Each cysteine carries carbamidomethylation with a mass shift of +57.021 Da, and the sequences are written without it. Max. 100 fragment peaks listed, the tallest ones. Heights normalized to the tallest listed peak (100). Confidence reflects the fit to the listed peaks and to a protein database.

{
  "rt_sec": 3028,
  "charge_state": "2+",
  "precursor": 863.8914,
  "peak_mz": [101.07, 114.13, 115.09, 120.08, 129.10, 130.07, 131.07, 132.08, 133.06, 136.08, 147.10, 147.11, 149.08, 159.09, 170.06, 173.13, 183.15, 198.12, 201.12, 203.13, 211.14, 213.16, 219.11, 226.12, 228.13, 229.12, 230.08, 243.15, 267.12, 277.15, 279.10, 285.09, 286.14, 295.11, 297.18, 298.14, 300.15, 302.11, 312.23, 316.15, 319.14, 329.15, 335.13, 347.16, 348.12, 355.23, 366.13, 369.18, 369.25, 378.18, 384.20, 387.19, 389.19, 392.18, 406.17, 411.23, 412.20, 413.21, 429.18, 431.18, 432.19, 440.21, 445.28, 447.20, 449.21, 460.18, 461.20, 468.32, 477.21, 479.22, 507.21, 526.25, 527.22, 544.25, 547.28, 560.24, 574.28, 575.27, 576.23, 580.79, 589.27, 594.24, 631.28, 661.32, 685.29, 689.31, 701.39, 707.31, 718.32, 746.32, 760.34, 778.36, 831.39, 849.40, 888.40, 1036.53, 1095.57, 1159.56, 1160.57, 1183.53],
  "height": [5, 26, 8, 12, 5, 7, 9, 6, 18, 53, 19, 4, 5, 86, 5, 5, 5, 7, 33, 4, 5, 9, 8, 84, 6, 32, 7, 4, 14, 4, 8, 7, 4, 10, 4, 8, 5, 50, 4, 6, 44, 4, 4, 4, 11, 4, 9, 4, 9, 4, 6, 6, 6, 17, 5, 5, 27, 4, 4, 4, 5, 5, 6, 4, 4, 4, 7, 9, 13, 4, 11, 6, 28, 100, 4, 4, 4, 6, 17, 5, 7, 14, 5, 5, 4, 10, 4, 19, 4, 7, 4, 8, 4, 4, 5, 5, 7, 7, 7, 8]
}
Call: DLYDSIAAGNYPQWN
Conf.: confident, 99%
Runners-up: none in contention
Mods: none | Calculated mass: 1725.7635 Da | Precursor error: +2.8 ppm | Neutral mass: 1725.768 Da | Residues whose order the peaks leave open: D1-L2, I6-A7, G9-Y11
Marked peaks: 544.25 = y4, 159.09 = imm W, 226.12 = internal PQ, 136.08 = imm Y, 302.11 = y2-NH3, 319.14 = y2, 201.12 = a2, 229.12 = b2, 527.22 = y4-NH3, 412.20 = internal PQW, 133.06 = y1, 392.18 = b3, 576.23 = b5-H2O, 594.24 = b5, 348.12 = internal YDS-H2O, 507.21 = b4, 689.31 = b6-H2O, 366.13 = internal YDS, 279.10 = internal YD, 298.14 = internal DSI-H2O, 778.36 = b7, 1183.53 = b11, 198.12 = internal PQ-CO, 316.15 = internal DSI, 387.19 = internal DSIA, 101.07 = imm Q, 888.40 = b9-H2O, 432.19 = internal GNYP, 760.34 = b7-H2O, 831.39 = b8-H2O, 335.13 = internal GNY, 479.22 = a4, 447.20 = y3, 277.15 = internal LY, 849.40 = b8

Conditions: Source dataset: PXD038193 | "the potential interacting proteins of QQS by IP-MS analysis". The sample analysed here came from Arabidopsis thaliana. Cleavage enzyme: trypsin. The fragmentation method was HCD, and the measurements were made on LTQ.